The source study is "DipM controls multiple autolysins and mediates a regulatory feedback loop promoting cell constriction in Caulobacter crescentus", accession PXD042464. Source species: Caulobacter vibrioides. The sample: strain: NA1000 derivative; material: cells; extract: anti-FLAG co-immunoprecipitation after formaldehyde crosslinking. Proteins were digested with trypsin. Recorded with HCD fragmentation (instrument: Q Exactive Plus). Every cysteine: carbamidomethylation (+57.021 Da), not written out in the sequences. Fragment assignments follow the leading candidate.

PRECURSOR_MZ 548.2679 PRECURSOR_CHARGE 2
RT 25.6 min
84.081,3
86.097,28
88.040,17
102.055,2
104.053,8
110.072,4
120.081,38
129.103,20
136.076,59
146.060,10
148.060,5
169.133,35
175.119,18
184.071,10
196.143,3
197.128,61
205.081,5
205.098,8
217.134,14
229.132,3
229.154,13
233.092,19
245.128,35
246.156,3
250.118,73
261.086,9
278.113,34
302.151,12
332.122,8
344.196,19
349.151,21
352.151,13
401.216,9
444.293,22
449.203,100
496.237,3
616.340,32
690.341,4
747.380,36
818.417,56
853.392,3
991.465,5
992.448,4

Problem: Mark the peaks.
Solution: y1 +R = 175.119, y2 +A = 246.156, y4 +VV = 444.293, y6 +GD = 616.340, y7 +M = 747.380, y8 +A = 818.417, b2 +NY = 278.113, b3 +A = 349.151, y2-NH3 = 229.132, b2-NH3 = 261.086, b3-NH3 = 332.122, a2 = 250.118, imm D = 88.040, imm M = 104.053, imm Y = 136.076

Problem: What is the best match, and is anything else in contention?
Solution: NYAMGDVVAR
Match confidence: 0.99
Alternative assignments: none